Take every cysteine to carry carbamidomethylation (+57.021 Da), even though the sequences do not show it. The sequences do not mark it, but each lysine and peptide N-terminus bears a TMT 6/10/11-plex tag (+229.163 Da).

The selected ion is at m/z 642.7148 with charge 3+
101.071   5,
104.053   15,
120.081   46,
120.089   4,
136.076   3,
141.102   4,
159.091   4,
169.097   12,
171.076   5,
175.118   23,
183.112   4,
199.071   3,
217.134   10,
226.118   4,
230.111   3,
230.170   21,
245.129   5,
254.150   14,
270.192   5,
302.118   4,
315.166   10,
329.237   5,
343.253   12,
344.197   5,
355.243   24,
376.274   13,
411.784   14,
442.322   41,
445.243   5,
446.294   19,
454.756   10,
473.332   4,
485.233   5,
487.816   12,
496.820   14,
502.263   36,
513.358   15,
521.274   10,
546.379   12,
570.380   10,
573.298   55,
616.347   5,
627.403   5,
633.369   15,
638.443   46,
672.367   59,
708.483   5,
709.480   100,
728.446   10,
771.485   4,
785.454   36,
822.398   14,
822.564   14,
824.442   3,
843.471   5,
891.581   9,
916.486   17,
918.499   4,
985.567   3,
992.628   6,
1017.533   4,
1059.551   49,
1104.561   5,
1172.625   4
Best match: IVPVALSTMLVAPTER (confidence 0.99)
Calculated monoisotopic mass: 1925.1223 Da
Backbone bonds with an ion: 12 of 15
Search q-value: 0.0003
Annotation:
104.053,Imm-M
141.102,int. AP-CO
169.097,int. AP
175.118,y1
230.170,intact tag
343.253,b1
344.197,int. MLV
442.322,b2
485.233,y4-NH3
502.263,y4
573.298,y5
638.443,b4
672.367,y6
709.480,b5
785.454,y7
822.564,b6
891.581,b7-H2O
916.486,y8
992.628,b8-H2O
1017.533,y9
1104.561,y10

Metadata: The sample material stems from Qipengyuania flava. Experimental condition: strain: 21-3; genome: CP032228; material: cells; genotype: wild type; medium: 2216E marine broth in artificial seawater. Digestion was done with trypsin. Instrument: Q Exactive Plus, HCD.